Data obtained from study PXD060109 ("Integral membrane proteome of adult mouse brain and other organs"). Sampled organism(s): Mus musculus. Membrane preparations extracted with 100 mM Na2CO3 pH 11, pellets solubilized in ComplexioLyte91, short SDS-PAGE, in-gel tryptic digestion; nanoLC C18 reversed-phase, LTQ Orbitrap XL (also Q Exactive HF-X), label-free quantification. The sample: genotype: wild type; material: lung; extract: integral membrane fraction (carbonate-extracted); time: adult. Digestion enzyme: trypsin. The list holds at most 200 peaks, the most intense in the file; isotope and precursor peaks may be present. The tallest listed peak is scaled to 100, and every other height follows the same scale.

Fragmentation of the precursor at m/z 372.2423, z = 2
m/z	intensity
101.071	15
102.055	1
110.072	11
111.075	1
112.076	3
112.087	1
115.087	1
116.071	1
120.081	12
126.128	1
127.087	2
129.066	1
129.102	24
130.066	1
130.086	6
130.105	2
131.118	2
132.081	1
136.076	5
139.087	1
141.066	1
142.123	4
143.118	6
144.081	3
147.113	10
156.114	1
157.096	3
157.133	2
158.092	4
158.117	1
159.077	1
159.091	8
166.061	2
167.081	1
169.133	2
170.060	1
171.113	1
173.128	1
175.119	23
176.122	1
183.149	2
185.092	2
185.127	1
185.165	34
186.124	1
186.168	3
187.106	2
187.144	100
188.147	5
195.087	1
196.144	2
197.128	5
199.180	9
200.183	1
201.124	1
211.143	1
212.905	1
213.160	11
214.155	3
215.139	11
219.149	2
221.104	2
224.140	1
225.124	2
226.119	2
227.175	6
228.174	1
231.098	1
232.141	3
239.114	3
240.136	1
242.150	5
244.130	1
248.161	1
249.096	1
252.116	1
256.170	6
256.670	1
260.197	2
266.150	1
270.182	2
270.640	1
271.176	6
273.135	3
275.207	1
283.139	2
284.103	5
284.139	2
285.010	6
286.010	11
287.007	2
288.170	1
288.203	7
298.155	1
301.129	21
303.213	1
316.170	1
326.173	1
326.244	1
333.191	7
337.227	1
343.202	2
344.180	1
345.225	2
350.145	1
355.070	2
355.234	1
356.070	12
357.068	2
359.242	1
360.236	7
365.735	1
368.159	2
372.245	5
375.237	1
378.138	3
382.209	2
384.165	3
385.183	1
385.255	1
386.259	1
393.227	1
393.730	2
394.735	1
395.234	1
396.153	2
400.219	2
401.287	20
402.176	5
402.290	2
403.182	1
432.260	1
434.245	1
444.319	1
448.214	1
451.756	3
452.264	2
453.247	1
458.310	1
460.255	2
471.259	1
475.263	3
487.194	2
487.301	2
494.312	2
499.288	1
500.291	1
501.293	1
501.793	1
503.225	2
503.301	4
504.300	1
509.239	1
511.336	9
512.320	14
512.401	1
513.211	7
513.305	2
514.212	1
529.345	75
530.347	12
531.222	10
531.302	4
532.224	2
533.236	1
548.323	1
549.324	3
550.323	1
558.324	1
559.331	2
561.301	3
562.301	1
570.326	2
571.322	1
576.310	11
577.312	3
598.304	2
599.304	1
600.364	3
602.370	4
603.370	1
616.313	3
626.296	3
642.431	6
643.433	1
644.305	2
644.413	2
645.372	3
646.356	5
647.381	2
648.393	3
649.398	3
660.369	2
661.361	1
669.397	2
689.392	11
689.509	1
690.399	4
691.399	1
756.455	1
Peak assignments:
* 175.12 = y1+ +R
* 288.20 = y2+ +I
* 345.23 = y3+ +G
* 529.35 = y5+ +LA
* 642.43 = y6+ +L
* 215.14 = b2+ +TL
* 158.09 = y1-NH3+
* 271.18 = y2-NH3+
* 512.32 = y5-NH3+
* 197.13 = b2-H2O+
* 187.14 = a2+
* 372.25 = p++
* 242.15 = internal-LAG
* 355.23 = internal-LLAG
* 112.09 = immonium R-NH3
* 176.12 = y1+ isotope
* 188.15 = a2+ isotope
* 530.35 = y5+ isotope
* 643.43 = y6+ isotope
Sequences that fit:
* TLLAGIR (high)
Explained intensity: 33%; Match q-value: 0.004; Species: Mus musculus; Precursor neutral mass: 742.470 Da; Residues whose order the peaks leave open: L3-A4
Probably mixed in: VLIVITDGRK, 3+, precursor 371.90. Ions: y1+ 147.11, b2+ 213.16, y2+ 303.21, b3+ 326.24, y3+ 360.24, y4+ 475.26, y5+ 576.31, y6+ 689.39